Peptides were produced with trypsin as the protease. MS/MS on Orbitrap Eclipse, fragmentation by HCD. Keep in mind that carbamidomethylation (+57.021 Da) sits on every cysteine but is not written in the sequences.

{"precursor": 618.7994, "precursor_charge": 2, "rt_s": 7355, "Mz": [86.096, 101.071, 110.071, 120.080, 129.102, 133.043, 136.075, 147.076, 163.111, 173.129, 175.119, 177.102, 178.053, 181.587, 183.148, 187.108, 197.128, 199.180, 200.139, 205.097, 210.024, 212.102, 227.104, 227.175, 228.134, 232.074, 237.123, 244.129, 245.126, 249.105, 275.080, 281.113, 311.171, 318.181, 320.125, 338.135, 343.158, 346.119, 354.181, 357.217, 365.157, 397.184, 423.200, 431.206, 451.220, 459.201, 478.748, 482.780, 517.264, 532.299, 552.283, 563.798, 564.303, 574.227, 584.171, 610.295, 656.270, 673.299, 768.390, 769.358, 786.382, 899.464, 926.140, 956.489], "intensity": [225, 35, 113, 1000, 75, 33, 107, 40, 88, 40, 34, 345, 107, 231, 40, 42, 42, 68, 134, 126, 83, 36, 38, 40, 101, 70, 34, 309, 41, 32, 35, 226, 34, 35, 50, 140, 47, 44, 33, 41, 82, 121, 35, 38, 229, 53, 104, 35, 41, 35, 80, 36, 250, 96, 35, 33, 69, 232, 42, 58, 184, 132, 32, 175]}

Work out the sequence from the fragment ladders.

The precursor m/z of 618.7994 at charge 2+ translates to a neutral mass of 1235.584 Da.

Take water plus a proton (19.018) as the start and read the y series from the C-terminus:
y2 281.113: +262.095 = tentatively D + F, or M + M, order unknown
y3 338.135: +57.022 = G
y4 451.220: +113.085 = L/I
y5 564.303: +113.083 = L/I
MH+ exceeds the last y ion by 672.29, corresponding to an unread stretch

b series, N-terminal residue first, counted from a proton (1.007):
b2 232.074: +231.067 = tentatively A + C(+57.02), order unknown
b3 346.119: +114.045 = N
b4 459.201: +113.082 = L/I
b5 574.227: +115.026 = D
b6 673.299: +99.072 = V
b7 786.382: +113.083 = L/I
b8 899.464: +113.082 = L/I
b9 956.489: +57.025 = G
What is left from the last b ion to MH+ less water: 262.09 = tentatively D + F, or M + M, order unknown

Together the steps give (231.067 Da)NLDVLLG(262.095 Da), with each open stretch written as its mass. I and L are not distinguished.

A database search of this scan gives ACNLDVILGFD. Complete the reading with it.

- AC[Carbamidomethyl]: calculated 231.068, observed 231.067
- FD: calculated 262.095, observed 262.095
Whole peptide: calculated 1235.586 Da, measured 1235.584.

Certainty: 0.99
Ion assignments: Imm-L/I = 86.096, Imm-F = 120.080, Imm-C(cam) = 133.043, GF-CO internal = 177.102, IL-CO internal = 199.180, NL-CO internal = 200.139, GF internal = 205.097, IL internal = 227.175, NL internal = 228.134, b(2) = 232.074, CN internal = 275.080, y(2) = 281.113, LGF internal = 318.181, y(3)-H2O = 320.125, y(3) = 338.135, b(3) = 346.119, a(4) = 431.206, y(4) = 451.220, b(4) = 459.201, y(5) = 564.303, b(5) = 574.227, prec-NH3++ = 610.295, b(6)-NH3 = 656.270, b(6) = 673.299, b(7)-NH3 = 769.358, b(7) = 786.382, b(8) = 899.464, b(9) = 956.489